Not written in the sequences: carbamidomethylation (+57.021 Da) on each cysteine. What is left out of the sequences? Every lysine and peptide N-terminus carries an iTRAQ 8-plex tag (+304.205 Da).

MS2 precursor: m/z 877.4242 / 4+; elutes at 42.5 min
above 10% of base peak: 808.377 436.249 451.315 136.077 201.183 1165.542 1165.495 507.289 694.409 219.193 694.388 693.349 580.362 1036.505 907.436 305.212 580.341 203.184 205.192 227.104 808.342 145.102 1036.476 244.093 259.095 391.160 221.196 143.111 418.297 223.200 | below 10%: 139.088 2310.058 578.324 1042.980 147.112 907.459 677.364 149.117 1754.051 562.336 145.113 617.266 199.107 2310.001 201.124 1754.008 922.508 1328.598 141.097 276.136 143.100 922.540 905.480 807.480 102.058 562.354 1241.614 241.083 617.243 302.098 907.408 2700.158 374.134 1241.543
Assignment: MAADDVEEYMIERPEPEFQDLNEK
ID confidence: confident, 99%
Elemental formula: C138[13C]14H236N36[15N]2O52S2 | Calculated monoisotopic mass: 3505.6843 Da | Error: -4.7 ppm | Matched intensity: 53% | Cleavages seen: 15 of 23 | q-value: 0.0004 | From protein: Programmed cell death protein 10 dimerisation domain-containing protein (PDCD10, A0ABI7WU57) | Organism: Felis catus | Neutral mass: 3505.668 Da
Ions assigned: 136.08 imm. Y; 244.09 int(QD); 302.10 int(ADD); 305.21 tag ion; 391.16 int(FQD); 436.25 b1; 451.32 y1; 507.29 b2; 562.35 y2-H2O; 578.32 b3; 580.36 y2; 677.36 y3-NH3; 693.35 b4; 694.41 y3; 807.48 y4; 808.38 b5; 905.48 y5-NH3; 907.46 b6; 922.51 y5; 1036.51 b7; 1165.54 b8; 1328.60 b9; 2310.06 b17; 2700.16 b20

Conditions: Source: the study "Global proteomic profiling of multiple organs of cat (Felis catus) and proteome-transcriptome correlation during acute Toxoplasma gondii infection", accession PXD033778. Sample from Felis catus. The sample: time: 7 days post-infection. Digestion of the proteins employed trypsin. Source instrument: TripleTOF 5600.